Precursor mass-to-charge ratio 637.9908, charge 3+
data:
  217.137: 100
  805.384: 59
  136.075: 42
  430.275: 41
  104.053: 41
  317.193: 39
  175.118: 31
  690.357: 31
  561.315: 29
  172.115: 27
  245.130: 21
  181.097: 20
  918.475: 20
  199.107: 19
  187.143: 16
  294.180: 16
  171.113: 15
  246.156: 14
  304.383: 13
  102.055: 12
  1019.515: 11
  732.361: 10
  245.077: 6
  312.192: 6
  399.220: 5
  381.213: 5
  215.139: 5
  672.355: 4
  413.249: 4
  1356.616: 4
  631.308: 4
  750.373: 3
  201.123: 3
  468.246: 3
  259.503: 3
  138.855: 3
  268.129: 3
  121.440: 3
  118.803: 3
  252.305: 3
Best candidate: MLPTLSSYTLDEMLAAR
Conf.: high, 99%
Alternative assignments: none
PTMs: none | Elemental formula: C83H138N20O27S2 | Theoretical neutral mass: 1910.9482 Da | Precursor mass error: +1.3 ppm | Cleavages seen: 10 of 16 | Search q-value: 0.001 | Precursor neutral mass: 1910.951 Da | Cleavage: one end was not made by the enzyme
Marked peaks:
102.06,Imm-E
104.05,Imm-M
136.08,Imm-Y
171.11,int. PT-CO
175.12,y1
181.10,int. PT-H2O
187.14,int. TL-CO
199.11,int. PT
201.12,int. LS
215.14,int. TL
217.14,a2
245.08,int. DE
245.13,b2
246.16,y2
294.18,int. LPT-H2O
312.19,int. LPT
317.19,y3
399.22,int. PTLS
413.25,y4-NH3
430.28,y4
561.32,y5
690.36,y6
805.38,y7
918.48,y8
1019.52,y9

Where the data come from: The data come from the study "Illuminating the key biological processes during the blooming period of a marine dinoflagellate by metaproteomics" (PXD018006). Material from Prorocentrum donghaiense was analysed. Sample conditions: material: cells (field phytoplankton); setting: coastal sea, dinoflagellate bloom area; extract: tryptic peptides, high-pH reversed-phase fraction. Protein cleavage by trypsin. Instrument: Q Exactive HF (fragmentation by HCD).